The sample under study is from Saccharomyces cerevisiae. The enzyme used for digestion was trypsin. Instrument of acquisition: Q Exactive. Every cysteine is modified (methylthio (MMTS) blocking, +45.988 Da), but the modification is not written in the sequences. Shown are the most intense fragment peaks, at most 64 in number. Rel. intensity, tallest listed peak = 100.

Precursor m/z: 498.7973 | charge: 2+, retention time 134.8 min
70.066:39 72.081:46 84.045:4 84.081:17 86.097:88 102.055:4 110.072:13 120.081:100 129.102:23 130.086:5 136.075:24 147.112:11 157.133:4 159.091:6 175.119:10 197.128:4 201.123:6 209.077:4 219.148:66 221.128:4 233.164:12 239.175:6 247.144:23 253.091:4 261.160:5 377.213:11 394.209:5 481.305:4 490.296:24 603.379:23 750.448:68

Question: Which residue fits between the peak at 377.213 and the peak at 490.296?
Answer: A gap of 113.083 fits leucine or isoleucine (L/I), residue mass 113.084.

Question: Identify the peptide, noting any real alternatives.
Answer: FVFLLTTR
ID confidence: near certain
Other candidates: none found

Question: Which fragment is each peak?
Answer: 72.081 = imm. V | 86.097 = imm. L/I | 120.081 = imm. F | 175.119 = y1+ | 219.148 = a2+ | 233.164 = internal FL-CO | 247.144 = b2+ | 261.160 = internal FL | 377.213 = y3+ | 394.209 = b3+ | 490.296 = y4+ | 603.379 = y5+ | 750.448 = y6+